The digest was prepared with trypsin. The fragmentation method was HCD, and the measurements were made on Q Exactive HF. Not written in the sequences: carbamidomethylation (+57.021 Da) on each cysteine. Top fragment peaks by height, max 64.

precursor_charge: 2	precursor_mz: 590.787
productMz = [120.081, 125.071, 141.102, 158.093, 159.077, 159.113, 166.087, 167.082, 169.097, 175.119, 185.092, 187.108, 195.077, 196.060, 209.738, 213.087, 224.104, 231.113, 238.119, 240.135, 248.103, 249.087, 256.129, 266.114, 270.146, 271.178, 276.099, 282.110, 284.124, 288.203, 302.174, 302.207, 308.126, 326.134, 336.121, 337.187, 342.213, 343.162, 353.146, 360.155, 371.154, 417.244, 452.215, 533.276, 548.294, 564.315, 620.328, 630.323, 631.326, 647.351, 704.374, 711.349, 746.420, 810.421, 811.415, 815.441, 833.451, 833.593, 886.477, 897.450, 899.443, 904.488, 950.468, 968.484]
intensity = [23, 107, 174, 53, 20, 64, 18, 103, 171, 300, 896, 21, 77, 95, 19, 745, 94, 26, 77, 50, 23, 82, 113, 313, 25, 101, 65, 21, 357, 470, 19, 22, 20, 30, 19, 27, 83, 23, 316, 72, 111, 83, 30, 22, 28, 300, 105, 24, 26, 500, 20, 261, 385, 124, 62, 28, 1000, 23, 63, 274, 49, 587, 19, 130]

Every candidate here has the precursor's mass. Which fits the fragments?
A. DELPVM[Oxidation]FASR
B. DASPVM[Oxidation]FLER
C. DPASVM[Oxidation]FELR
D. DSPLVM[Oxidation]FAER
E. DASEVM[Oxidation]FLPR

Choice C, DPASVM[Oxidation]FELR. Totals of matched b and y ions: 2 for A, 7 for B, 12 for C, 2 for D and 2 for E.

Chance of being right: 99%
Peaks accounted for: imm(F) 120.081, int. PA-28 141.102, y1-17 158.093, int. AS 159.077, int. SV-28 159.113, int. PA 169.097, y1 175.119, a2 185.092, int. SV 187.108, b2-18 195.077, b2 213.087, a3 256.129, b3-18 266.114, y2-17 271.178, b3 284.124, y2 288.203, a4 343.162, b4-18 353.146, b4 371.154, y3 417.244, b5-18 452.215, y9^2 533.276, y4 564.315, y5-64 647.351, y5 711.349, y6-64 746.420, y6 810.421, y7-64 833.451, y7 897.450, y8-64 904.488, y8-18 950.468, y8 968.484